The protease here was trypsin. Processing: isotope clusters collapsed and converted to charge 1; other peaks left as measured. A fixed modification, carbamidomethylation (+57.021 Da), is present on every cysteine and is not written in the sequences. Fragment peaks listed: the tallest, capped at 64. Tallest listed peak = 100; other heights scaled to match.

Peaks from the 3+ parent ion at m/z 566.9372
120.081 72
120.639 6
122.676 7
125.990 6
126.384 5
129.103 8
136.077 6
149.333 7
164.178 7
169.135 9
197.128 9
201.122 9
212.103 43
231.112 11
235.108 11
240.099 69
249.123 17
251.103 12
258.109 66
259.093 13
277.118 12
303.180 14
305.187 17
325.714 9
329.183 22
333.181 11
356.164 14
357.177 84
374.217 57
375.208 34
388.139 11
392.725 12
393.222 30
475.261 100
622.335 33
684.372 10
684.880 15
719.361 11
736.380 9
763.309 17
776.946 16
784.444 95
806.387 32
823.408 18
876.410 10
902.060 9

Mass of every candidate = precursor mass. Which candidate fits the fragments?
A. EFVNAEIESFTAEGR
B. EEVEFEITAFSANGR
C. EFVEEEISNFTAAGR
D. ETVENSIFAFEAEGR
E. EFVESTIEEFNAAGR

It is C, EFVEEEISNFTAAGR.

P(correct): 0.99
Peaks accounted for: y5 = 475.26, F immonium = 120.08, y4 = 374.22, y6 = 622.34, y8-17 = 806.39, y8 = 823.41, a2 = 249.12, b6 = 763.31, y3 = 303.18, b2 = 277.12, int. EEE = 388.14, y7-17 = 719.36, b7 = 876.41, y7 = 736.38